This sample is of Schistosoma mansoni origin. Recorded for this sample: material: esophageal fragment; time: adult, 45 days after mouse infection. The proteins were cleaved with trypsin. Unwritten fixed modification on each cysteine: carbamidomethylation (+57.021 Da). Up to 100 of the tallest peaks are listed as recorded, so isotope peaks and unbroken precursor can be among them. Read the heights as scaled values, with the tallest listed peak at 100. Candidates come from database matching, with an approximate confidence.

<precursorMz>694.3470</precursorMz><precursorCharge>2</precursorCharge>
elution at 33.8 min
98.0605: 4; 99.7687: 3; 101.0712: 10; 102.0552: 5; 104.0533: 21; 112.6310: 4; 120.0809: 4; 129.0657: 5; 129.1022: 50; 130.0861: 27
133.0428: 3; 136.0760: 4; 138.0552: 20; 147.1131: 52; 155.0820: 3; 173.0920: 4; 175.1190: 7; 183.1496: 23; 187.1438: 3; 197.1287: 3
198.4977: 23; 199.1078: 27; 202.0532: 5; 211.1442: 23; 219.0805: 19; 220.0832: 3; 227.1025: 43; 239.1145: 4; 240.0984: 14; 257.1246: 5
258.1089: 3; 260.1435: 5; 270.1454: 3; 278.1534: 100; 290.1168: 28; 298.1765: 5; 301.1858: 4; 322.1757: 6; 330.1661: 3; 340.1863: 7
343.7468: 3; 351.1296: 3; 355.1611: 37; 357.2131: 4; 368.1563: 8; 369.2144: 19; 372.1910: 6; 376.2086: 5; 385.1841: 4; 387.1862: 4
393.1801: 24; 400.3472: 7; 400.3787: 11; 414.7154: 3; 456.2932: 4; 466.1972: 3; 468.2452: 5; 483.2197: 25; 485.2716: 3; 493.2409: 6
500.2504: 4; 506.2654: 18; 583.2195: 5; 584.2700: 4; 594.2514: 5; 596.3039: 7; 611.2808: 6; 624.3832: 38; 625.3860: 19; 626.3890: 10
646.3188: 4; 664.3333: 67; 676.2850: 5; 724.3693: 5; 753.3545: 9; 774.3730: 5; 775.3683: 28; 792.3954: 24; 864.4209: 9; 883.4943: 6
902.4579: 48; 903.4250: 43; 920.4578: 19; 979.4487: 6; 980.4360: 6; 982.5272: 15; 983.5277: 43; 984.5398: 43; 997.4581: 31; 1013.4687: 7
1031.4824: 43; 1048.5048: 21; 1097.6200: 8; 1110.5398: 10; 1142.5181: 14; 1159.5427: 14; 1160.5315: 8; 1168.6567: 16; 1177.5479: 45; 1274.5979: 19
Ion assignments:
- 147.1131: y1
- 278.1534: y2
- 393.1801: y3
- 506.2654: y4
- 664.3333: y6
- 792.3954: y7
- 920.4578: y8
- 1048.5048: y9
- 1177.5479: y10
- 1274.5979: y11
- 211.1442: b2
- 340.1863: b3
- 468.2452: b4
- 596.3039: b5
- 724.3693: b6
- 1110.5398: b10
- 129.1022: y1-H2O
- 130.0861: y1-NH3
- 260.1435: y2-H2O
- 646.3188: y6-H2O
- 774.3730: y7-H2O
- 775.3683: y7-NH3
- 903.4250: y8-NH3
- 1031.4824: y9-NH3
- 1159.5427: y10-H2O
- 1160.5315: y10-NH3
- 322.1757: b3-H2O
- 864.4209: b8-H2O
- 183.1496: a2
- 199.1078: int. PE-CO
- 227.1025: int. PE
- 240.0984: int. EQ-H2O
- 257.1246: int. QQ
- 258.1089: int. EQ
- 330.1661: int. TLD
- 355.1611: int. PEQ
- 385.1841: int. QQQ
- 387.1862: int. GTLD
- 483.2197: int. PEQQ
- 611.2808: int. PEQQQ
- 101.0712: immonium Q
- 102.0552: immonium E
- 104.0533: immonium M
Rank 1: LPEQQQGTLDMK
Probability correct: 99%
Formula: C58H98N16O21S
Precursor mass error: -1.3 ppm
Bonds covered: 10 of 11
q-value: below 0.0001
Neutral mass: 1386.679 Da
Order not fixed by the main ion series: G7-T8
Looks chimeric with: AM[Oxidation]AITEQPAPIAR [z=2] - y1 175.1190, b2 219.0805, b3 290.1168, y4 456.2932, y6 624.3832, y9 982.5272